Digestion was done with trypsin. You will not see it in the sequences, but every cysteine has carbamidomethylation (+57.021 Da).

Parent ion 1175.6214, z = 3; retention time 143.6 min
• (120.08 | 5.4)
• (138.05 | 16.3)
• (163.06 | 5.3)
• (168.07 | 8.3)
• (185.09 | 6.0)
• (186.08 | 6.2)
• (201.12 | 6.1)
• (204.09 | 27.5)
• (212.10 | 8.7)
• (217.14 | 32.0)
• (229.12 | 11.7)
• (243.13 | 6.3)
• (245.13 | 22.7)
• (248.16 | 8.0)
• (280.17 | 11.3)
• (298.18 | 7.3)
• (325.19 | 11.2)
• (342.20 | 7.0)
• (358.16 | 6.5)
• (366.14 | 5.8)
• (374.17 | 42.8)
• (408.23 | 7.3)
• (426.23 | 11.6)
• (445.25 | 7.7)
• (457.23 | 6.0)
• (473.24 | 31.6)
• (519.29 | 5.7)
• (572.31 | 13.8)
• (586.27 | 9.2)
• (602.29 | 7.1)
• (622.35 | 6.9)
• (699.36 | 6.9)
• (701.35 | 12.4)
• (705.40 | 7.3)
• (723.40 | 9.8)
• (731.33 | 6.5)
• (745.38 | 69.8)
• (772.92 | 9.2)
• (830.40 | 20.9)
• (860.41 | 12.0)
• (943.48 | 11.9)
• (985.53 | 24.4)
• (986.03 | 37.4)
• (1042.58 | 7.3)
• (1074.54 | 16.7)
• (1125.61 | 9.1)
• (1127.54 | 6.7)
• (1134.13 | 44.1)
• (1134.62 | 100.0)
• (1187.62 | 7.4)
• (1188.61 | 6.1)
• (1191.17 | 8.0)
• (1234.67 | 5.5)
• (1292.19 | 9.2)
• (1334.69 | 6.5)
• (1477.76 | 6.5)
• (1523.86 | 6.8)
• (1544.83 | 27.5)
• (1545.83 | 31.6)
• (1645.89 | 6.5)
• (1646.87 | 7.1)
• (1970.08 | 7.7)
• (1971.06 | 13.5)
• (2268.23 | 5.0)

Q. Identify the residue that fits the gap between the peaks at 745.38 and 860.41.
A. Gap of 115.03 observed, consistent with residue mass 115.03 for aspartate (D).

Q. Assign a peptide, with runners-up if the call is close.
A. MIEVVEEIDSIPSLPNLTPLFITIDPERDTK
Confidence in the match: secure

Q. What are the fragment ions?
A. 745.38 = y6; 374.17 = b3; 986.03 = y17++ iso1; 217.14 = a2; 1545.83 = y13 iso1; 473.24 = b4; 1544.83 = y13; 985.53 = y17++; 245.13 = b2; 830.40 = b7; 1074.54 = y9; 572.31 = b5; 701.35 = b6; 860.41 = y7; 943.48 = b8; 229.12 = internal-EV; 426.23 = internal-PNLT; 280.17 = internal-SIP-H2O; 325.19 = internal-LPN; 772.92 = y13++; 1125.61 = y20-NH3++; 212.10 = internal-PN; 248.16 = y2; 445.25 = a4; 1187.62 = y10; 298.18 = internal-SIP; 342.20 = internal-IEV; 622.35 = internal-PSLPNL; 1127.54 = b10-H2O; 1645.89 = y14; 1334.69 = y11; 358.16 = internal-VEE; 243.13 = internal-IE; 201.12 = internal-SI; 185.09 = internal-PS; 457.23 = internal-EVVE; 519.29 = y4; 120.08 = Imm-F